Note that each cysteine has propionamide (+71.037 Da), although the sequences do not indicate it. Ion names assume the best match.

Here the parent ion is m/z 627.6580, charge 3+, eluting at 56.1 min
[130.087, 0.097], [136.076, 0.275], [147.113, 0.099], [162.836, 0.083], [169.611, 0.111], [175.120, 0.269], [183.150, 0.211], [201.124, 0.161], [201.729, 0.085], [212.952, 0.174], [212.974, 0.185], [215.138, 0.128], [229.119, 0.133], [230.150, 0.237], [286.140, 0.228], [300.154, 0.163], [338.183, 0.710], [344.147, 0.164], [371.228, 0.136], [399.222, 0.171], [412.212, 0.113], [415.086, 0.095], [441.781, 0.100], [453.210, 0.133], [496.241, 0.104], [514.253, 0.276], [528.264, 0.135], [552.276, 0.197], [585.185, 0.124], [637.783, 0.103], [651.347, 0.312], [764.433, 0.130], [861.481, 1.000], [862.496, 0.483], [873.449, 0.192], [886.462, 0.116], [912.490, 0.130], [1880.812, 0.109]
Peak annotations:
861.481: y7
338.183: y2
651.347: y5
136.076: immonium Y
175.120: y1
230.150: b2
552.276: y4
873.449: b8
453.210: y3
764.433: y6
Match: TKPSPSQFM[+15.9949]PLVVDYR
Estimated confidence: 99%
Mods: oxidation on M9 | Intensity explained: 45% | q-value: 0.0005 | From protein: Polyribonucleotide nucleotidyltransferase 1, mitochondrial (PNPT1, A0AAA9T7E7) | Protein positions: 75-90 | Species: Bos taurus

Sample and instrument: The analysed material came from Bos taurus. Sample conditions: strain: German Holstein; material: kidney cortex and medulla; medium: total mixed ration, 15% crude protein. Protein digestion was performed with trypsin. Acquired on Q Exactive HF.